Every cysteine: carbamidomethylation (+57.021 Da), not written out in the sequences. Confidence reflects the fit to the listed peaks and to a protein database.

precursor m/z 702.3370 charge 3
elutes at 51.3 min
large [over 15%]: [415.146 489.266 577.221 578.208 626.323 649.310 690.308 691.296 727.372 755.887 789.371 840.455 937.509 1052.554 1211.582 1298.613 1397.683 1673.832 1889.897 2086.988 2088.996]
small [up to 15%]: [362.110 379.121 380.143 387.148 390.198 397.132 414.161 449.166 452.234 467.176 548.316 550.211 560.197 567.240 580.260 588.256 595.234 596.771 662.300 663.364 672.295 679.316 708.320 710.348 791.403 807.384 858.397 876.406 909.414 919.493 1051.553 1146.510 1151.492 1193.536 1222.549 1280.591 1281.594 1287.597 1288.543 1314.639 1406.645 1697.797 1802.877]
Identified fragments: y3+ (390.198), y4+ (489.266), y5+ (626.323), y6+ (727.372), y7+ (840.455), y8+ (937.509), y9+ (1051.553), y10+ (1211.582), y11+ (1298.613), y12+ (1397.683), y13++ (755.887), y14+ (1673.832), y15+ (1802.877), y16+ (1889.897), b5+ (595.234), b6+ (708.320), b7+ (807.384), b15++ (858.397), y6-NH3+ (710.348), y8-H2O+ (919.493), y11-H2O+ (1280.591), y11-NH3+ (1281.594), b4-H2O+ (414.161), b4-NH3+ (415.146), b5-H2O+ (577.221), b5-NH3+ (578.208), b6-H2O+ (690.308), b6-NH3+ (691.296), b7-H2O+ (789.371), b8-H2O+ (876.406), b15-H2O+ (1697.797), a5+ (567.240), internal-SCN (362.110), internal-SEY (380.143), internal-SSEY (467.176), internal-PLTHV (548.316)
Plausible peptides:
1. QSSEYLVSCNPLTHVNEK: 99%
Chemical formula: C89H141N25O32S | Calculated monoisotopic mass: 2103.9895 Da | Intensity explained: 72% | Bond coverage: 14 of 17 | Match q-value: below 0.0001 | Order taken from the database: Q1-S2, N16-K18

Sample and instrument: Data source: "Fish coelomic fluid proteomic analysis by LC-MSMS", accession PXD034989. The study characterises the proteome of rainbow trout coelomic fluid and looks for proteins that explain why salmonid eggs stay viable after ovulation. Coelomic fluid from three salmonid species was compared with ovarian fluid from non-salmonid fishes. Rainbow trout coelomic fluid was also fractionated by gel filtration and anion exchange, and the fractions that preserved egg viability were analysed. Digestion enzyme: trypsin. Acquisition was done on timsTOF Pro.